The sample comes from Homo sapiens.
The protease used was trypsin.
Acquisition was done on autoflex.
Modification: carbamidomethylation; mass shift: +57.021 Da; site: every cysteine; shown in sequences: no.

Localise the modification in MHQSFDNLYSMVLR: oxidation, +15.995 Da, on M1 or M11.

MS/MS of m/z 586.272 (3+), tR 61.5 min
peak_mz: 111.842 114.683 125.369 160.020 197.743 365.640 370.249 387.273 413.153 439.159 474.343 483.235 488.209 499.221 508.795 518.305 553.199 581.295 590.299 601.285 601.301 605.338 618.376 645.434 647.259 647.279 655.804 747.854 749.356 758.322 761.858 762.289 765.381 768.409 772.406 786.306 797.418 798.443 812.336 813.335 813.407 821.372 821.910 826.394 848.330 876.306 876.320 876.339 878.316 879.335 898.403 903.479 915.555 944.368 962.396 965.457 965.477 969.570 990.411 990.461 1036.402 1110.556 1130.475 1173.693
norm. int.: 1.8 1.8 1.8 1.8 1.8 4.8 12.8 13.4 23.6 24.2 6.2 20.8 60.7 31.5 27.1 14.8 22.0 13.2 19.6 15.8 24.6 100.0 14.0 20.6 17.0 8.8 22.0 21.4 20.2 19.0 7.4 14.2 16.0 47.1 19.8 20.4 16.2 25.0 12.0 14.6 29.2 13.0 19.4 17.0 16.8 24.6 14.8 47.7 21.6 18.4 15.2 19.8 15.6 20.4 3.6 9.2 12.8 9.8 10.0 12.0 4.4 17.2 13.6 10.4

The modification sits at M1, so the peptide is M[+15.9949]HQSFDNLYSMVLR. What is seen for y5 at 605.338, y6 at 768.409 and b7 at 876.339 fits M1 and does not fit M11.

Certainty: very strong, 99%
Labelled peaks:
m/z 387.273: y3 +VLR
m/z 518.305: y4 +M
m/z 605.338: y5 +S
m/z 768.409: y6 +Y
m/z 1110.556: y9 +DNL
m/z 413.153: b3 +M[+15.9949]HQ
m/z 647.259: b5 +SF
m/z 762.289: b6 +D
m/z 876.339: b7 +N
m/z 370.249: y3-NH3
m/z 848.330: a7